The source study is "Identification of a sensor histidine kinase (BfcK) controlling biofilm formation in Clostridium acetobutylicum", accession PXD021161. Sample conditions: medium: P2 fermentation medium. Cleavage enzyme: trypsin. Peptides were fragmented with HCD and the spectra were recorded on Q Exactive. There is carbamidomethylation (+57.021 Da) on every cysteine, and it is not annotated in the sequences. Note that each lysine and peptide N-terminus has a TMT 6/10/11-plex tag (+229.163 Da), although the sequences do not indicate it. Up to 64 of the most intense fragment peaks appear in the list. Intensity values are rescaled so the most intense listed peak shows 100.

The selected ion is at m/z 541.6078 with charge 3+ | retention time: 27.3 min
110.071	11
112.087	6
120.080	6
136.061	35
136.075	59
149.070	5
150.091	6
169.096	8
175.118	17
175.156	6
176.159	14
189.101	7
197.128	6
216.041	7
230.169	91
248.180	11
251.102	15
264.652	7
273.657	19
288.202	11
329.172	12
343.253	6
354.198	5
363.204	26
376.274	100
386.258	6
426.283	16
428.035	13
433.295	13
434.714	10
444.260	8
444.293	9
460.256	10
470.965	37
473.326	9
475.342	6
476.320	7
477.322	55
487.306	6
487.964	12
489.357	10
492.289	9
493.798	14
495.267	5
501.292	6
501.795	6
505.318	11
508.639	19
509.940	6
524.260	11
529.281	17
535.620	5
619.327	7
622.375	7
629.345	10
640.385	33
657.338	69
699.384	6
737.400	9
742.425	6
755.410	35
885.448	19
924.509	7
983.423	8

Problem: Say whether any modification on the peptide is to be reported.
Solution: Yes, it has phosphorylation on S3.

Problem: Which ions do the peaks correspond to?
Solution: imm. Y (136.075), tag ion (230.169), y1 (376.274), b2 (460.256), y2 (477.322), b3-H3PO4 (529.281), y3-H2O (622.375), y3 (640.385), b4-H3PO4 (657.338), y4-H2O (737.400), y4 (755.410), b6-H3PO4 (885.448), b6 (983.423)

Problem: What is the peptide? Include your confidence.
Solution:
#1 TES(+79.97)QIDYTK 0.95

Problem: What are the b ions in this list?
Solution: b2 and b6.

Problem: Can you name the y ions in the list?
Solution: y1, y2, y3 and y4.